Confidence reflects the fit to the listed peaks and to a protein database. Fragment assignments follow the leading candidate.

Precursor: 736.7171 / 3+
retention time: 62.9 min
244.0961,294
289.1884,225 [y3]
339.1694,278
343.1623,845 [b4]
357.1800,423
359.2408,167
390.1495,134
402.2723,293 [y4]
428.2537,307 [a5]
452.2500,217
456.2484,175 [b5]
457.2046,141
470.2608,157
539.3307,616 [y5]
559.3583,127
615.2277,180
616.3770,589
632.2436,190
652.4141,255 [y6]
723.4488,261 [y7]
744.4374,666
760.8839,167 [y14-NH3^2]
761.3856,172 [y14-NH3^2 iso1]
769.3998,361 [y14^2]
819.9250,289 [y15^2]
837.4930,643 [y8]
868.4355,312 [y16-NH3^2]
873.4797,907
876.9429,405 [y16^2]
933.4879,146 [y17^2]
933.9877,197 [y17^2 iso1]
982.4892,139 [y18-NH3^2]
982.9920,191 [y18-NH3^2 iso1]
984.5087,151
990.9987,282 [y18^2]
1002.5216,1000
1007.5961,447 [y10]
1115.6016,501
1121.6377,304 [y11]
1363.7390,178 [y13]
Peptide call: GGIDINTC[Propionamide]NQNGLNALHLAAK
How sure: 99%
Molecular formula: C92H154N30O31S | Theoretical neutral mass: 2207.1117 Da | Intensity explained: 54% | Bonds covered: 14 of 20 | Species: Homo sapiens | Neutral mass: 2207.129 Da | Order not fixed by the main ion series: G1-I3, N9-Q10, G12-L13, A19-K21
Probable second peptide in the scan: ENLLEEQGSIALR (2+, m/z 736.39): 357.1800 b3, 359.2408 y3, 470.2608 b4, 559.3583 y5, 616.3770 y6, 744.4374 y7, 873.4797 y8, 1002.5216 y9, 1115.6016 y10

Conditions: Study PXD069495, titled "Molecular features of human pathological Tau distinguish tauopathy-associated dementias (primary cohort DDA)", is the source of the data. Species sampled: Homo sapiens. Proteins were digested with trypsin. Data were collected on timsTOF Pro.